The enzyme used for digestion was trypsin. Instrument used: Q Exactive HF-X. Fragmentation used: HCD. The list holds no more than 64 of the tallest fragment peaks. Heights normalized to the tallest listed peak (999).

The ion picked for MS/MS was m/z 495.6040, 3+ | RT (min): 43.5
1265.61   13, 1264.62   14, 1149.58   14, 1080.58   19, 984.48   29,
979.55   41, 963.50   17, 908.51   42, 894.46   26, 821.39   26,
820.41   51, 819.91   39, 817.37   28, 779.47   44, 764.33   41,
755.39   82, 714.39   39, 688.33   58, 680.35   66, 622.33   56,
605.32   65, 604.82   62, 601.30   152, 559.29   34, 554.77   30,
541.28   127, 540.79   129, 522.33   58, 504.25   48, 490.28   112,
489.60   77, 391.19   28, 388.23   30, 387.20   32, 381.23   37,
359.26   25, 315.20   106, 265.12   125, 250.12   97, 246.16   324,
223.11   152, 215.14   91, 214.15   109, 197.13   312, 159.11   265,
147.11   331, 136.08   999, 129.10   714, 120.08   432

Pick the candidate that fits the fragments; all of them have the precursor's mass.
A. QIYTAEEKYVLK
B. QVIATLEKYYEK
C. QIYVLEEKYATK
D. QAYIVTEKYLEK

Candidate A. How many b and y ions match? 10 for A, 2 for B, 4 for C and 2 for D.

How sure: 0.99
Annotated peaks: 129.10 = y1-H2O+, 136.08 = immonium Y, 147.11 = y1+, 214.15 = a2+, 359.26 = y3+, 381.23 = y6-H2O++, 387.20 = b3-H2O+, 489.60 = precursor-H2O+++, 490.28 = y8++, 522.33 = y4+, 540.79 = y9++, 554.77 = b9-H2O++, 559.29 = b5-H2O+, 622.33 = y10++, 688.33 = b6-H2O+, 779.47 = y6+, 817.37 = b7-H2O+, 908.51 = y7+, 979.55 = y8+, 1080.58 = y9+